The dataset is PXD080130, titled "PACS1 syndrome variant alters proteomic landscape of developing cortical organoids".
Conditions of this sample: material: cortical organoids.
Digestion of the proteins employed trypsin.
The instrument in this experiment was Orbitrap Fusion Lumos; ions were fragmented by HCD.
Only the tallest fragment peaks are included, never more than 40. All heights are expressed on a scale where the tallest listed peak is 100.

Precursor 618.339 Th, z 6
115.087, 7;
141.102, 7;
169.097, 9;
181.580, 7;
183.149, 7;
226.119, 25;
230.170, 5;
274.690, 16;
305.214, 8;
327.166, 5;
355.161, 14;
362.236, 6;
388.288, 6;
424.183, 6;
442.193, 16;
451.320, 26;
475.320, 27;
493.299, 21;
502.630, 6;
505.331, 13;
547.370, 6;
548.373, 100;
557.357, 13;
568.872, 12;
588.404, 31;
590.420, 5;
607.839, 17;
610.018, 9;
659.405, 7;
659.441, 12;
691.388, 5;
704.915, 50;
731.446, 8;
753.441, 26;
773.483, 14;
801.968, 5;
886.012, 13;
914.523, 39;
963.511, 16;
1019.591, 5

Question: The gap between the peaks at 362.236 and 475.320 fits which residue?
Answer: The gap equals 113.084 and corresponds to leucine or isoleucine (L/I), which has a residue mass of 113.084.

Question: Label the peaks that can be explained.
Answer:
451.320,y1
548.373,y2
274.690,y2++
773.483,y4
607.839,y9++
362.236,b1
475.320,b2
588.404,b3
659.441,b4
557.357,b8++
963.511,b16++
659.405,y3-NH3
704.915,b11-H3PO4++
753.441,b12-H3PO4++
801.968,b13-H3PO4++
886.012,b15-H3PO4++
914.523,b16-H3PO4++
1019.591,b18-H3PO4++
141.102,internal PA-CO
169.097,internal PA
226.119,internal PQ
355.161,internal PAGE
442.193,internal ESPQ
305.214,tag ion

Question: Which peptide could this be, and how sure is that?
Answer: [TMTpro]-GLLAQGLRPES[Phospho]PPPAGPLLNGAPAGESPQPK[TMTpro]
Confidence in the match: 0.99

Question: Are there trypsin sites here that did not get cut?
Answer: None.